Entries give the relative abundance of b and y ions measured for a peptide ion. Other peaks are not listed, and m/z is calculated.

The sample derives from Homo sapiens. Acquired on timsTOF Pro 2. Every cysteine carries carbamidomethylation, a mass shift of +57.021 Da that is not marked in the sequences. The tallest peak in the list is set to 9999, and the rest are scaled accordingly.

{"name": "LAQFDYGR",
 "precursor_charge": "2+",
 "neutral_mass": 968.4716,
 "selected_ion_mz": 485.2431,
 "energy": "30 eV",
 "mz": [232.140,313.187,395.204,510.231,657.299,785.358,856.395],
 "intensity": [1383,1543,9999,1701,4414,2500,2607],
 "ann": ["y2","b3","y3","y4","y5","y6","y7"]}

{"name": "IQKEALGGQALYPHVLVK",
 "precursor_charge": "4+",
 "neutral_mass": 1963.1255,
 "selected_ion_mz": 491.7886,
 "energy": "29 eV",
 "mz": [242.150,346.726,359.265,458.334,499.287,570.325,584.348,595.393,683.409,685.377,692.445,797.452,855.509,968.593,996.547,1039.630,1394.815],
 "intensity": [6855,2697,3933,5844,9999,2359,6406,4943,1461,1124,3147,1236,1124,6630,1236,1124,4382],
 "ann": ["b2","y6(2+)","y3","y4","b4","b5","y10(2+)","y5","b6","b13(2+)","y6","b8","y7","y8","b10","y9","y13"]}

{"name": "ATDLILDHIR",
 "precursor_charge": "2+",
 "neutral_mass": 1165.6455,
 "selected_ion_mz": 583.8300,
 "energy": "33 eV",
 "mz": [288.119,401.203,425.262,514.287,540.289,653.373,766.457,879.541,994.568,1095.616],
 "intensity": [1448,7236,9999,1316,1448,6972,5527,3156,4604,1448],
 "ann": ["b3","b4","y3","b5","y4","y5","y6","y7","y8","y9"]}

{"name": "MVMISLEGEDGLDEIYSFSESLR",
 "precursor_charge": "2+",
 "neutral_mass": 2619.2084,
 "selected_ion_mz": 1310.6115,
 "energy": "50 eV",
 "mz": [231.116,288.203,362.157,375.235,475.241,504.278,562.273,591.310,675.357,738.378,804.399,825.410,861.421,988.473,990.463,1101.557,1105.490,1162.512,1230.600,1275.596,1345.627,1458.711,1515.733,1630.760,1632.750],
 "intensity": [6464,1954,4284,5790,5112,4284,6015,6088,3835,6313,9999,5790,1730,5112,4284,1654,1053,752,1730,827,6240,2030,2780,827,1730],
 "ann": ["b2","y2","b3","y3","b4","y4","b5","y5","b6","y6","b7","y7","b8","y8","b9","y9","b10","b11","y10","b12","y11","y12","y13","y14","b15"]}